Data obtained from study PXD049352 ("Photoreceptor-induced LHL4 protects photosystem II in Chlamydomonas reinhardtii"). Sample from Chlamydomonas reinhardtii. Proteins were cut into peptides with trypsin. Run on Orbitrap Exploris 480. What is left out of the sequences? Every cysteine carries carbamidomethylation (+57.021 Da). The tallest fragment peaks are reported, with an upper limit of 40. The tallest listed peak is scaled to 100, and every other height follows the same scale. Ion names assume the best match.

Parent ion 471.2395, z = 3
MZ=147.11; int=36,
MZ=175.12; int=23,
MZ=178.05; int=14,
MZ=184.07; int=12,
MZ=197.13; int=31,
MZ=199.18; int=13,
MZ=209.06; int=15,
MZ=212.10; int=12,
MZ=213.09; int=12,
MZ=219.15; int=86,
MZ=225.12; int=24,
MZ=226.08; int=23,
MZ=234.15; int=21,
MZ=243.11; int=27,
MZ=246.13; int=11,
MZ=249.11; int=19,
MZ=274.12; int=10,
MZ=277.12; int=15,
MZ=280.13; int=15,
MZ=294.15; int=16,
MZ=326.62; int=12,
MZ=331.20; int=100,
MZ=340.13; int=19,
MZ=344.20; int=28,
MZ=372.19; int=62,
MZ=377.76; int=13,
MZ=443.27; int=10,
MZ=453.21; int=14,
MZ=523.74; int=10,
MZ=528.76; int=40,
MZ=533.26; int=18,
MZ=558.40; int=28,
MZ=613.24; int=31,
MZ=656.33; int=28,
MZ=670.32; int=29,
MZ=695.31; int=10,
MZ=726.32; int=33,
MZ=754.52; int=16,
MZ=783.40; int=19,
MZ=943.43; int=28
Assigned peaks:
147.11	y1
234.15	y2
331.20	y3
533.26	y5
670.32	y6
783.40	y7
943.43	y8
528.76	y9^2+
243.11	b2
226.08	b2-NH3
340.13	internal-HSD
453.21	internal-LHSD
Rank 1: NQIICLHSDPSK
Posterior probability: 0.99
Modified residues: only the fixed ones; Error: +2.9 ppm; Backbone bonds with an ion: 9 of 11; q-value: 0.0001; From protein: Protein kinase domain-containing protein (CHLRE_05g238100v5, A0A2K3DSZ6); Protein's organism: Chlamydomonas reinhardtii; Order not fixed by the main ion series: N1-Q2, S8-D9